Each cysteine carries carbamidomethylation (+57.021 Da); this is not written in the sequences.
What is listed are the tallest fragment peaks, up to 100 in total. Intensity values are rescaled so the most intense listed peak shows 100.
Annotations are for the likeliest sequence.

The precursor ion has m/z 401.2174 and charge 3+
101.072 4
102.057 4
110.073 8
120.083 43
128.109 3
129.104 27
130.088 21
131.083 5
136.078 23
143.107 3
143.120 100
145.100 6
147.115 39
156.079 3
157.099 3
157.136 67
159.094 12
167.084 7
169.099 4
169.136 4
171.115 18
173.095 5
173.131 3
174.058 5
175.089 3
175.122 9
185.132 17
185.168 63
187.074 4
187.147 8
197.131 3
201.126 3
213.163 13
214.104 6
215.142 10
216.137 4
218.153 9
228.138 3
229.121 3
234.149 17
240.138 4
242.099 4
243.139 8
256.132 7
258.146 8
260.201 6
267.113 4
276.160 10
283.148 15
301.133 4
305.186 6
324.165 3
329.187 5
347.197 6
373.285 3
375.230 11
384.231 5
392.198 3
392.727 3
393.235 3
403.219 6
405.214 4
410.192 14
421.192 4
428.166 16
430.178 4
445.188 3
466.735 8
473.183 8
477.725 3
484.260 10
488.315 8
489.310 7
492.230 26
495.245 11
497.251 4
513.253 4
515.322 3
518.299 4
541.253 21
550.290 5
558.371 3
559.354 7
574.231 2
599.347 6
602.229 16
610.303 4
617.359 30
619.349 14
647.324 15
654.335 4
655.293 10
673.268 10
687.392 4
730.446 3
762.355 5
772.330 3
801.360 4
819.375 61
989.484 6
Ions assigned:
102.057 → immonium E
110.073 → immonium H
129.104 → y1-H2O
130.088 → y1-NH3
136.078 → immonium Y
147.115 → y1
185.168 → a2
201.126 → y2-NH3
213.163 → b2
218.153 → y2
228.138 → internal GIG
324.165 → y5++
329.187 → y3-H2O
347.197 → y3
410.192 → y7++
430.178 → internal YHE
466.735 → y8++
473.183 → internal GDYH
484.260 → y4
495.245 → y9++
647.324 → y5
762.355 → y6
801.360 → y7-H2O
819.375 → y7
989.484 → y9
Interpretation: IVGIGDYHEAK, almost certain
Matched intensity: 34% | Backbone bonds with an ion: 9 of 10 | Precursor neutral mass: 1200.630 Da
Probably co-isolated: AIEIVEK (2+), giving b2 185.132, y2 276.160, y3 375.230, y4 488.315, y5 617.359, y6 730.446

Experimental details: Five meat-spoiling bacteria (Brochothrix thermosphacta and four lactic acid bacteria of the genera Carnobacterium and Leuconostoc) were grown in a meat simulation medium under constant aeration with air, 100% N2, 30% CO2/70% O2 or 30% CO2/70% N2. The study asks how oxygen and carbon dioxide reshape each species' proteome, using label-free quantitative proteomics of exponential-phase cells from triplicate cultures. Sample details: material: bacterial cells; medium: meat simulation medium; time: exponential growth phase. Enzyme: trypsin. MS2 spectra: HCD, acquired on Q Exactive HF-X.